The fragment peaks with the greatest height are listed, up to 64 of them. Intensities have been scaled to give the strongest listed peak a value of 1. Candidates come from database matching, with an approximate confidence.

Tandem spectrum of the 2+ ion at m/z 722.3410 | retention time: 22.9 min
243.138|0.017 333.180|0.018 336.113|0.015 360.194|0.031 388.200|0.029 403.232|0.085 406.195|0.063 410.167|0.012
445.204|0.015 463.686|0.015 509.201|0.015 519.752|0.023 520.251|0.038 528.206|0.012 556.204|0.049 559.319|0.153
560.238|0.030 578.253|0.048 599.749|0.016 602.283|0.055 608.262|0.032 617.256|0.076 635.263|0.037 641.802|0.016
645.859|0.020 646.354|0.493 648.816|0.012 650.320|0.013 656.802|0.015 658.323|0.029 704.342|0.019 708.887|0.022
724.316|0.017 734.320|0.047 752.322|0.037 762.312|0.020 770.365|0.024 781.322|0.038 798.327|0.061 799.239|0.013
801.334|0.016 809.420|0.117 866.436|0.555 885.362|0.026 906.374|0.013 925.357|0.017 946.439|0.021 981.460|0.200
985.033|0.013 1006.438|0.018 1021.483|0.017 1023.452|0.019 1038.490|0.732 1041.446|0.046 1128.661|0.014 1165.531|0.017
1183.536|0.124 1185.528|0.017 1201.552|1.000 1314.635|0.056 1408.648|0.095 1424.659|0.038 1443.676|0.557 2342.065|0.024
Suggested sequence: ELYGDGYSGVEVR
Confidence in the match: 0.99
Modified residues: none
Monoisotopic mass: 1442.6678 Da
Precursor mass error: -0.2 ppm
Backbone bonds with an ion: 9 of 12
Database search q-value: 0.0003
Order not shown by the fragments: G9-V10, E11-R13
Annotation:
| m/z | ion |
|---|---|
| 243.138 | b2 |
| 403.232 | y3 |
| 406.195 | b3 |
| 445.204 | b4-H2O |
| 519.752 | y10^2+ |
| 559.319 | y5 |
| 560.238 | b5-H2O |
| 578.253 | b5 |
| 617.256 | b6-H2O |
| 635.263 | b6 |
| 646.354 | y6 |
| 648.816 | y12-H2O^2+ |
| 798.327 | b7 |
| 809.420 | y7 |
| 866.436 | y8 |
| 885.362 | b8 |
| 981.460 | y9 |
| 1023.452 | b10-H2O |
| 1038.490 | y10 |
| 1041.446 | b10 |
| 1183.536 | y11-H2O |
| 1201.552 | y11 |
| 1314.635 | y12 |
| 1443.676 | parent |

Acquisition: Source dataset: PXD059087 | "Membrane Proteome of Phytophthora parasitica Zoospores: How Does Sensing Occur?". The origin of the sample is Phytophthora nicotianae. Sample details: material: zoospore cell body membrane fraction; time: zoospore stage; medium: V8 liquid medium, then 2% water agar for 7 days, zoospores released in water; extract: membrane-enriched (Mem-PER), SDS-PAGE gel band in-gel tryptic digest. The peptides come from proteins digested with trypsin. What were the spectra measured on? timsTOF Pro.